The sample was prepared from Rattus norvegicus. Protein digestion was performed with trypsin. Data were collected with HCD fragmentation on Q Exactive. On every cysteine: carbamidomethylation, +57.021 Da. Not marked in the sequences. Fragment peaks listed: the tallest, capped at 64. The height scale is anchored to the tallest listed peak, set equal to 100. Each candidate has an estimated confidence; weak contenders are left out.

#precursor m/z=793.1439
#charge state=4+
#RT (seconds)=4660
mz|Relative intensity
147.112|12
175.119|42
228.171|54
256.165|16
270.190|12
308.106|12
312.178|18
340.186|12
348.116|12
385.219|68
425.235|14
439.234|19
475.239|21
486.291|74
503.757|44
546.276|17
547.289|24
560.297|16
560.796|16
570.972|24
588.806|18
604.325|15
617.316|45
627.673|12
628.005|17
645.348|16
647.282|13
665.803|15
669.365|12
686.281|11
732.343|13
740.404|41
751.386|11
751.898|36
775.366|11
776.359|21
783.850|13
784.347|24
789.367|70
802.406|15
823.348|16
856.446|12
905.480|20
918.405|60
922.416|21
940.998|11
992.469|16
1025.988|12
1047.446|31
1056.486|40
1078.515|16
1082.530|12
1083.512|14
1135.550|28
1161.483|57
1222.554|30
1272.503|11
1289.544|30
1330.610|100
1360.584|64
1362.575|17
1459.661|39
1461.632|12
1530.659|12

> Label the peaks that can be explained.
| m/z | ion |
|---|---|
| 175.119 | y1+ |
| 312.178 | y2+ |
| 475.239 | y3+ |
| 546.276 | y4+ |
| 617.316 | y5+ |
| 732.343 | y6+ |
| 789.367 | y7+ |
| 918.405 | y8+ |
| 1047.446 | y9+ |
| 1161.483 | y10+ |
| 1289.544 | y11+ |
| 1360.584 | y12+ |
| 1459.661 | y13+ |
| 1025.988 | y19++ |
| 1082.530 | y20++ |
| 270.190 | b2+ |
| 385.219 | b3+ |
| 669.365 | b6+ |
| 740.404 | b7+ |
| 439.234 | b8++ |
| 503.757 | b9++ |
| 560.297 | b10++ |
| 588.806 | b11++ |
| 645.348 | b12++ |
| 751.898 | b14++ |
| 547.289 | b15+++ |
| 570.972 | b16+++ |
| 905.480 | b17++ |
| 940.998 | b18++ |
| 627.673 | b18+++ |
| 751.386 | b21+++ |
| 1272.503 | y11-NH3+ |
| 560.796 | b10++ iso1 |
| 628.005 | b18+++ iso1 |

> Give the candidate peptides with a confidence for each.
1. RLN[Deamidated]GVQAHELGLVNHAVAQNEEGDAAYHR [98%]

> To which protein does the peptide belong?
Enoyl Coenzyme A hydratase domain containing 2 (Predicted), isoform CRA_a (Echdc2, A6JYU2), residues 199 to 227.

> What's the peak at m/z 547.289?
m/z 547.289 is assigned as b15+++, that is, the first 15 residues (RLNGVQAHELGLVNH), charge 3+.

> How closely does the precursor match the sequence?
The computed m/z is 793.1435; the error is therefore +0.5 ppm.

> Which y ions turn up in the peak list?
y1, y2, y3, y4, y5, y6, y7, y8, y9, y10, y11, y12, y13, y19 and y20.